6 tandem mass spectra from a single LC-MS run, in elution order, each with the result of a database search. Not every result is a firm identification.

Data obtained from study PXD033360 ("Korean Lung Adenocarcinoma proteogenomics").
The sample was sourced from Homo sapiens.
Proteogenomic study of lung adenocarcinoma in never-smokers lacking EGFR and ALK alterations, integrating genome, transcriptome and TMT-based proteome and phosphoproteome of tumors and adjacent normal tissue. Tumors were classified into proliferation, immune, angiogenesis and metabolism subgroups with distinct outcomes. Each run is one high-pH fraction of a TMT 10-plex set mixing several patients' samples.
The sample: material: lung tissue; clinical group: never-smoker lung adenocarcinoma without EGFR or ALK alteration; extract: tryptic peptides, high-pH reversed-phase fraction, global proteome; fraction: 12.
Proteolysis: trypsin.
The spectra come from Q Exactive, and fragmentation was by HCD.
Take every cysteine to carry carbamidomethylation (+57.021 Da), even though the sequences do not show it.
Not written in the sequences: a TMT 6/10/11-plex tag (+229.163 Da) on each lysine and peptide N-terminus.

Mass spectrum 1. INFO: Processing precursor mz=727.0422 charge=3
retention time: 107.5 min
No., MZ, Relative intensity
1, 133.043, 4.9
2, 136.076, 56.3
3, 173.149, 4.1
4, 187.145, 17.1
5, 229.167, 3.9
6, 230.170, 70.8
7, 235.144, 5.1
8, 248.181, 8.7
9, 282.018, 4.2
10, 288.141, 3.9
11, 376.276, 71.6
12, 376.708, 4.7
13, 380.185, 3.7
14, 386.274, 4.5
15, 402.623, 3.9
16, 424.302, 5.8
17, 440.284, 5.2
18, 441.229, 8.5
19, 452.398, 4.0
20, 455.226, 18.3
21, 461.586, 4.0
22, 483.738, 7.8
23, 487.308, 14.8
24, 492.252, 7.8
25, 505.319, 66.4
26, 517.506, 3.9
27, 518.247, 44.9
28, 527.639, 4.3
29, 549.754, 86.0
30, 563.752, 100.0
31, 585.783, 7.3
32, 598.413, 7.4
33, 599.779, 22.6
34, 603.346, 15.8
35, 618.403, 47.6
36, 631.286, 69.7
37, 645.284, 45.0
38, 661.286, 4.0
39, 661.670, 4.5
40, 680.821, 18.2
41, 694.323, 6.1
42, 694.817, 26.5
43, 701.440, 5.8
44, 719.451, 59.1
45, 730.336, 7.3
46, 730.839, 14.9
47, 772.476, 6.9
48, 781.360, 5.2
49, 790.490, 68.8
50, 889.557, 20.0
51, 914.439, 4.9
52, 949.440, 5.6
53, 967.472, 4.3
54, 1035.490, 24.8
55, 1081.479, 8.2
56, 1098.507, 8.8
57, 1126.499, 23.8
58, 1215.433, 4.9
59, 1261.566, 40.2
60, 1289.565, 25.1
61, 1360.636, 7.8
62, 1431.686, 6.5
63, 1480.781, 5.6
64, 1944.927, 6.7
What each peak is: 563.752 -> b7^2+; 376.276 -> y1; 230.170 -> tag ion; 790.490 -> y5; 505.319 -> y2; 719.451 -> y4; 136.076 -> immonium Y; 618.403 -> y3; 645.284 -> b8^2+; 1261.566 -> a8; 694.817 -> b9^2+; 1289.565 -> b8; 1126.499 -> b7; 889.557 -> y6; 455.226 -> b5^2+; 603.346 -> b3-NH3; 730.839 -> b10^2+ iso1; 487.308 -> y2-H2O; 1098.507 -> a7; 483.738 -> b6^2+; 730.336 -> b10^2+; 772.476 -> y5-H2O; 701.440 -> y4-H2O; 949.440 -> b6-NH3; 440.284 -> b2-NH3; 133.043 -> immonium C(cam); 386.274 -> b1
Best match: RAYCEGCYVATLEK as its M+1 isotope (secure, 99%)
Matched intensity: 65%
Bonds covered: 10 of 13
From protein: Thyroid receptor-interacting protein 6 (TRIP6, Q15654)
Residues the ladder does not order: A2-E5

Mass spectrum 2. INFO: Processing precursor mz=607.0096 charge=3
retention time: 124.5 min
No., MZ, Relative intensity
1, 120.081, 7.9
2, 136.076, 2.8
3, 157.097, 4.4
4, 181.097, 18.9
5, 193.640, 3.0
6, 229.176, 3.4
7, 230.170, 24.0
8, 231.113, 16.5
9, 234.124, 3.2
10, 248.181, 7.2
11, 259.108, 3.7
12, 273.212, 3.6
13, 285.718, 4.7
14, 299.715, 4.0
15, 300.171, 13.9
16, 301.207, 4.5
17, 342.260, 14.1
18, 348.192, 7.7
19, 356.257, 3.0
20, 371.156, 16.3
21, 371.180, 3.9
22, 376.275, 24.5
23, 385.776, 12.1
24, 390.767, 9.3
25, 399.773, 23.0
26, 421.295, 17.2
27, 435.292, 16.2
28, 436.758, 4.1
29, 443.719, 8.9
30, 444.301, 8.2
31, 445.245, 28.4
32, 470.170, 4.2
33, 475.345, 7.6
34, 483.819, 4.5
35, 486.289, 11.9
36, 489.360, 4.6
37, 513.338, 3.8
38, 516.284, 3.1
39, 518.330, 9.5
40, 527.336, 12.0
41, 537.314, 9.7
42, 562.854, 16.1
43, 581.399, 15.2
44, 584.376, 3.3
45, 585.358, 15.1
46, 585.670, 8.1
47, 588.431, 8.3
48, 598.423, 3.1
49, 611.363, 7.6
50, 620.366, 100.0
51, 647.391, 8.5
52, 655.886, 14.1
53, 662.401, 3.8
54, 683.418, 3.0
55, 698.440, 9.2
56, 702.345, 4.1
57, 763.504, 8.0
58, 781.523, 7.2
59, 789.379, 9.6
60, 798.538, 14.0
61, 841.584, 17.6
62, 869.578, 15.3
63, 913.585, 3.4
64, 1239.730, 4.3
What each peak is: 620.366 -> b10^2+; 445.245 -> y4-CH4SO; 230.170 -> tag ion; 399.773 -> b5^2+; 841.584 -> a6; 371.156 -> internal-PSAD; 435.292 -> b6^2+; 562.854 -> b9^2+; 869.578 -> b6; 581.399 -> b3-NH3; 655.886 -> b11^2+; 798.538 -> b5; 527.336 -> b8^2+; 789.379 -> y8-CH4SO; 518.330 -> b8-H2O^2+; 390.767 -> b5-H2O^2+; 585.670 -> parent-CH4SO^3+; 120.081 -> immonium F; 348.192 -> y3-CH4SO; 611.363 -> b10-H2O^2+; 483.819 -> b7^2+; 1239.730 -> b10; 702.345 -> y7-CH4SO; 299.715 -> b3^2+; 598.423 -> b3; 516.284 -> y5-CH4SO; 356.257 -> b4^2+; 193.640 -> b1^2+
Best match: RVIISAPSADAPM[Oxidation]FV (favoured, 80%) or RVIISAPSADAP[Oxidation]MFV (outside chance, 10%)
From protein: Glyceraldehyde-3-phosphate dehydrogenase (GAPDH, P04406)

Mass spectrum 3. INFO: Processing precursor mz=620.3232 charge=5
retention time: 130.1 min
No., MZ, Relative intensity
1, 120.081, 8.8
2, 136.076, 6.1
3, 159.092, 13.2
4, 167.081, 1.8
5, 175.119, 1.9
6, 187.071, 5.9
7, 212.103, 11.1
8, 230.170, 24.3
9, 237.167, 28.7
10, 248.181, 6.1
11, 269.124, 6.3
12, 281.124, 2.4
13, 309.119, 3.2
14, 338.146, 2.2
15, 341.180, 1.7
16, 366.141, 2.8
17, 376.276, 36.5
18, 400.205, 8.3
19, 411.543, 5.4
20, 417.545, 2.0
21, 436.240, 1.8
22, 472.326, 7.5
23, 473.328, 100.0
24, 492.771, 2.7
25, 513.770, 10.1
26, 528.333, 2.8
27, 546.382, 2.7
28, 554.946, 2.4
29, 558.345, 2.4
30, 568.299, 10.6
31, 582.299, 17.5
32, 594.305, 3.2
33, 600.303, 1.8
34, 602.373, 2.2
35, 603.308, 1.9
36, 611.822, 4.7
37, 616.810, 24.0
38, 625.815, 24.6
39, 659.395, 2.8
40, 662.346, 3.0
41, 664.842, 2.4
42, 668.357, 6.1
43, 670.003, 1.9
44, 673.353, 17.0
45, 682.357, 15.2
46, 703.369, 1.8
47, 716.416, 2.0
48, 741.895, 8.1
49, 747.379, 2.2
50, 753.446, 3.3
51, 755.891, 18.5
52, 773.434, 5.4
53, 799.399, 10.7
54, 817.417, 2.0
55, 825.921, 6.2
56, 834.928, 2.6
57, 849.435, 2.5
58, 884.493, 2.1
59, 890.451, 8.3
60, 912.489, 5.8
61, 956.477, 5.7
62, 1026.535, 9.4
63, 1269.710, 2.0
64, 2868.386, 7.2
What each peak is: 473.328 -> y2; 376.276 -> y1; 237.167 -> y2^2+; 625.815 -> b10^2+; 230.170 -> tag ion; 616.810 -> b10-H2O^2+; 755.891 -> b12^2+; 582.299 -> b9^2+; 673.353 -> b11-H2O^2+; 682.357 -> b11^2+; 159.092 -> immonium W; 212.103 -> internal-PN; 799.399 -> b6; 513.770 -> b8^2+; 1026.535 -> b8; 120.081 -> immonium F; 400.205 -> b6^2+; 890.451 -> b14-H2O^2+; 269.124 -> internal-PNG; 187.071 -> internal-GE; 912.489 -> b7; 956.477 -> b15^2+; 773.434 -> y6; 662.346 -> b5; 659.395 -> y4; 492.771 -> y8^2+; 747.379 -> b12-NH3^2+; 602.373 -> y3; 884.493 -> a7; 417.545 -> b10^3+; 716.416 -> y5
Best match: FNGGGHINHSIFWTNLSPNGGGEPK as its M+2 isotope (probable, 95%)
Matched intensity: 78%
Bonds covered: 16 of 24
From protein: Superoxide dismutase [Mn], mitochondrial (SOD2, P04179)
Residues the ladder does not order: F1-G5, W13-N15, L16-S17, P18-N19

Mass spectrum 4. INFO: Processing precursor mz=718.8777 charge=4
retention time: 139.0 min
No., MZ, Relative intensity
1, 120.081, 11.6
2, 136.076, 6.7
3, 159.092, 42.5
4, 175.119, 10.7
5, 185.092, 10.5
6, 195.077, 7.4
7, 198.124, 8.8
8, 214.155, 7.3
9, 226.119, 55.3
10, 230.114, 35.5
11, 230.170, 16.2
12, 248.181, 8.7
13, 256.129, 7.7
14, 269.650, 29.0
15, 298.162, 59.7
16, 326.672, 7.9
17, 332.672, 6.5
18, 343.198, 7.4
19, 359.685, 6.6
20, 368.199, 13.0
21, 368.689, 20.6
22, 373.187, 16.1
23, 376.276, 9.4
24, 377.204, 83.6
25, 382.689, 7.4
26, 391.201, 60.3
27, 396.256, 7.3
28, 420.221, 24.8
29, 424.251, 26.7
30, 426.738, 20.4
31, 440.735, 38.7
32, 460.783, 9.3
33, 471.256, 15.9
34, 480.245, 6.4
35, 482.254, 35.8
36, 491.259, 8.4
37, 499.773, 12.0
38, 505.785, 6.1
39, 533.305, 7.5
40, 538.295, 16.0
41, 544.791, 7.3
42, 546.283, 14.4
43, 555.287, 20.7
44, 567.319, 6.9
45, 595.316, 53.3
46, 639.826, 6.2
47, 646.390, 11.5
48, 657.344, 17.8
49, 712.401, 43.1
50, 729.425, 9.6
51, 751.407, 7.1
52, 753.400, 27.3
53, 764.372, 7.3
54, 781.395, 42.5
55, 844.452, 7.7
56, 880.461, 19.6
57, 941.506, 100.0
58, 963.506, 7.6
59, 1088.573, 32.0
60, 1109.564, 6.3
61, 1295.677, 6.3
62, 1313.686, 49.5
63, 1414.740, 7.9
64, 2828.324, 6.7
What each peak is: 941.506 -> y9-CH4SO; 391.201 -> b5^2+; 298.162 -> b4^2+; 226.119 -> internal-PQ; 595.316 -> b4; 1313.686 -> y12-CH4SO; 781.395 -> b5; 159.092 -> immonium W; 440.735 -> b6^2+; 482.254 -> b7-H2O^2+; 230.114 -> internal-TQ; 1088.573 -> y10-CH4SO; 269.650 -> b3^2+; 753.400 -> a5; 424.251 -> b2; 420.221 -> y4; 555.287 -> b8^2+; 880.461 -> b6; 230.170 -> tag ion; 373.187 -> internal-PQF; 538.295 -> b3; 546.283 -> b8-H2O^2+; 120.081 -> immonium F; 646.390 -> y6; 175.119 -> y1; 729.425 -> y7-CH4SO; 198.124 -> internal-PQ-CO; 491.259 -> b7^2+; 1414.740 -> y13-CH4SO; 844.452 -> y8-CH4SO; 963.506 -> b7-H2O; 533.305 -> y5; 343.198 -> internal-TQI; 382.689 -> b5-NH3^2+; 396.256 -> a2; 764.372 -> b5-NH3; 567.319 -> a4; 1109.564 -> b8
Best match: GHNGWVTQIATTPQFPDM[Oxidation]ILSASR (favoured, 75%) or GHNGWVTQIATTP[Oxidation]QFPDMILSASR (outside chance, 5%) or GHNGWVTQIATTPQFP[Oxidation]DMILSASR (outside chance, 5%)
From protein: Small ribosomal subunit protein RACK1 (RACK1, P63244)

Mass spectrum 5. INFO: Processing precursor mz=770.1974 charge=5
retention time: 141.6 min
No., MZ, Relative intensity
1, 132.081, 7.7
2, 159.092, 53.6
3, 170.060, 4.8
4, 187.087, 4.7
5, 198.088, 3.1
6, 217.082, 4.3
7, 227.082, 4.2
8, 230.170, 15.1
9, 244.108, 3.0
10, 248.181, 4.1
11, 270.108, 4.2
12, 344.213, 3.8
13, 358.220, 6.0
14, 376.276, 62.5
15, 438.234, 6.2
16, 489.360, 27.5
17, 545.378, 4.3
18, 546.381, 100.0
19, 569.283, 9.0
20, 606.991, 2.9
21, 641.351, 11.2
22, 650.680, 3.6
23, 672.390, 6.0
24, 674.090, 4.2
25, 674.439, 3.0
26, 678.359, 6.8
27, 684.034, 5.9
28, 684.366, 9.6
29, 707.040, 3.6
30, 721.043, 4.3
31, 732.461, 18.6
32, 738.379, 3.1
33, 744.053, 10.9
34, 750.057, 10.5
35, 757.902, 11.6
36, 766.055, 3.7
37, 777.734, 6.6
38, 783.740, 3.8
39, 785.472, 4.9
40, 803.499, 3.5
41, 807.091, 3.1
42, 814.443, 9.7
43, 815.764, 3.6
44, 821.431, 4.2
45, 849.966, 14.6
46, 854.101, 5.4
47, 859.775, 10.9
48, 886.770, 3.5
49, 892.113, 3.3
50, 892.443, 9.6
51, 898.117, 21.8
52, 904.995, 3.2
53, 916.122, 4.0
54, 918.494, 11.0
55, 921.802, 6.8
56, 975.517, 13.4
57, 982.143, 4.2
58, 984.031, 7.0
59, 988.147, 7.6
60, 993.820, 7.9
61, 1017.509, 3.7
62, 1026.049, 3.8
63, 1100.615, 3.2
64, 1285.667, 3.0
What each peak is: 546.381 -> y3; 376.276 -> y1; 159.092 -> immonium W; 489.360 -> y2; 732.461 -> y4; 230.170 -> tag ion; 849.966 -> b13^2+; 975.517 -> b15^2+; 757.902 -> b11^2+; 918.494 -> b14^2+; 814.443 -> b12^2+; 672.390 -> b4; 358.220 -> y4-NH3^2+; 785.472 -> b5; 217.082 -> internal-TD; 916.122 -> y22^3+; 344.213 -> b1; 650.680 -> b15^3+; 803.499 -> y5; 1100.615 -> b8; 244.108 -> internal-WG
Best match: NLSQILSDREEIAHNM[Oxidation]QSTLDDATDAWGIK as its M+1 isotope (probable, 90%)
Matched intensity: 60%
Bonds covered: 14 of 29
From protein: Stomatin (STOM, P27105)
Residues the ladder does not order: L2-Q4, L6-D8, R9-E11, M16-D25

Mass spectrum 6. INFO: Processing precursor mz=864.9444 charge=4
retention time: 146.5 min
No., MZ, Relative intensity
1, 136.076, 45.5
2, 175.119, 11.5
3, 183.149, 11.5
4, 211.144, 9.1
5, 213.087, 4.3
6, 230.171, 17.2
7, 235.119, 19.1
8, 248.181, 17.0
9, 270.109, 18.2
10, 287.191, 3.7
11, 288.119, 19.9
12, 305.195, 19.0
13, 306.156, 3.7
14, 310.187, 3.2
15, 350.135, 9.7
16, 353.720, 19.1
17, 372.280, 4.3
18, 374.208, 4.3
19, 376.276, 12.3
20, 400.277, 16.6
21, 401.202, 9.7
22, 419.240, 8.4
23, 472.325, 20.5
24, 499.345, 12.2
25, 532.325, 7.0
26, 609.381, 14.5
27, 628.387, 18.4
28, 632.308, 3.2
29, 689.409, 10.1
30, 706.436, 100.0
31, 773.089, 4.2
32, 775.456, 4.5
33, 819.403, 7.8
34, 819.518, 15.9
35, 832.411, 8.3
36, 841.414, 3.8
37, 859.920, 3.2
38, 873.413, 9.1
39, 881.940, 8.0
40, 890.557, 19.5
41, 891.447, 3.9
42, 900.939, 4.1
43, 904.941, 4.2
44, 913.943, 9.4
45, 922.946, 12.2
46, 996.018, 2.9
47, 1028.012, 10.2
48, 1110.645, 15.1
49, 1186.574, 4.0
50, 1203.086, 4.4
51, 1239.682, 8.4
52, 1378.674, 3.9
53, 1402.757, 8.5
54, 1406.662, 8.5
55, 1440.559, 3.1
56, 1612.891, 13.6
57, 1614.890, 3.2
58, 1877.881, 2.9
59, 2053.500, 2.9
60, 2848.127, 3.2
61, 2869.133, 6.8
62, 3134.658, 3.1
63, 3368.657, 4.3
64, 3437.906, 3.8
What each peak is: 706.436 -> y6; 136.076 -> immonium Y; 472.325 -> y4; 890.557 -> y8; 235.119 -> internal-PH; 353.720 -> y6^2+; 305.195 -> y5^2+; 230.171 -> tag ion; 819.518 -> y7; 1110.645 -> y10; 609.381 -> y5; 1612.891 -> y14; 922.946 -> b16^2+; 183.149 -> internal-PI-CO; 175.119 -> y1; 1028.012 -> b18^2+; 689.409 -> y6-NH3; 350.135 -> internal-YEG; 913.943 -> b16-H2O^2+; 873.413 -> b15^2+; 211.144 -> internal-PI; 1402.757 -> y12; 1406.662 -> b12; 419.240 -> internal-ALPH; 1239.682 -> y11; 532.325 -> internal-PHAIL; 374.208 -> internal-PIY; 1186.574 -> b10-CH4SO; 1378.674 -> y25^2+; 306.156 -> internal-PHA
Best match: TTGIVM[Oxidation]DS[Formyl]GDGVTHTVPIYEGYALPHAILR (outside chance, 15%) or TTGIVM[Oxidation]DSGDGVTHT[Formyl]VPIYEGYALPHAILR (outside chance, 5%) or TTGIVM[Oxidation]DSGDGVT[Formyl]HTVPIYEGYALPHAILR (outside chance, 5%) or T[Formyl]TGIVM[Oxidation]DSGDGVTHTVPIYEGYALPHAILR (outside chance, 5%) or other (favoured, 70%)